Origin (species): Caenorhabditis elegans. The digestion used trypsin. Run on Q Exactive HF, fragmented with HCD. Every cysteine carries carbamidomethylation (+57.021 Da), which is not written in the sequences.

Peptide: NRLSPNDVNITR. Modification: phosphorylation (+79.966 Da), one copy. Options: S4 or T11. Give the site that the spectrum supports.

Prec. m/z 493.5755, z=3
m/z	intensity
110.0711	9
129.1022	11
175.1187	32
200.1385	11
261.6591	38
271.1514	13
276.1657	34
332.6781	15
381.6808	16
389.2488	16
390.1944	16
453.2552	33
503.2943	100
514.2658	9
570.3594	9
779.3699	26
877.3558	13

The modified site is S4, giving NRLS(+79.97)PNDVNITR. The ion evidence from y2 at 276.1657, y3 at 389.2488 and y4 at 503.2943 matches a modified S4 and not a modification on T11.

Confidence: 99%
Peak annotations: 175.1187 is y1, 271.1514 is b2, 276.1657 is y2, 332.6781 is b6-H3PO4 2+, 389.2488 is y3, 390.1944 is b7-H3PO4 2+, 453.2552 is b4-H3PO4, 503.2943 is y4, 779.3699 is b7-H3PO4, 877.3558 is b7